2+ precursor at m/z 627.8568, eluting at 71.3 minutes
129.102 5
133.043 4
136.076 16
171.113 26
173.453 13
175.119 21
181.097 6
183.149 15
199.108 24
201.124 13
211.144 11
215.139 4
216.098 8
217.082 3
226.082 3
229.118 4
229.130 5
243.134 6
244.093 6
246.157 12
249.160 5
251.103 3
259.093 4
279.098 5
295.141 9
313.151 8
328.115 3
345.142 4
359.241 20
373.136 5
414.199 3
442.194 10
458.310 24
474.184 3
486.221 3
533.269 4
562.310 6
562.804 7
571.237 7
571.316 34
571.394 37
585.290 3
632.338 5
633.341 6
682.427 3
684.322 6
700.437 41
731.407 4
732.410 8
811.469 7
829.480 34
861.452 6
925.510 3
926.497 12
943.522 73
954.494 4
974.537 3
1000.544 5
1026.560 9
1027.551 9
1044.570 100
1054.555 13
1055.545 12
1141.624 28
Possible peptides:
* IPTNEELVIAR | 99%
Mods: none | Explained intensity: 81% | Bonds covered: 10 of 10 | Protein: Acetate kinase (ackA, Q8RED7) | Location: 381-391 | Measured neutral mass: 1253.699 Da
Assignments: 171.11 is internal PT-CO | 175.12 is y1 | 181.10 is internal PT-H2O | 183.15 is a2 | 199.11 is internal PT | 211.14 is b2 | 215.14 is internal EL-CO | 216.10 is internal TN | 226.08 is internal NE-H2O | 229.13 is y2-NH3 | 243.13 is internal EL | 244.09 is internal NE | 246.16 is y2 | 259.09 is internal EE | 295.14 is internal PTN-H2O | 313.15 is internal PTN | 345.14 is internal TNE | 359.24 is y3 | 373.14 is internal NEE | 442.19 is internal PTNE | 458.31 is y4 | 474.18 is internal TNEE | 486.22 is internal NEEL | 562.31 is y10-H2O++ | 562.80 is y10-NH3++ | 571.24 is internal PTNEE | 571.32 is y10++ | 571.39 is y5 | 682.43 is y6-H2O | 684.32 is b6 | 700.44 is y6 | 811.47 is y7-H2O | 829.48 is y7 | 925.51 is y8-H2O | 926.50 is y8-NH3 | 943.52 is y8 | 1026.56 is y9-H2O | 1027.55 is y9-NH3 | 1044.57 is y9 | 1141.62 is y10

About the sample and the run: Source organism: Fusobacterium nucleatum subsp. nucleatum ATCC 23726. Conditions of this sample: strain: ATCC 23726; material: cells; genome: NZ_CP028109.1. Protease: trypsin. Spectra were acquired by HCD fragmentation; the instrument was Orbitrap Fusion.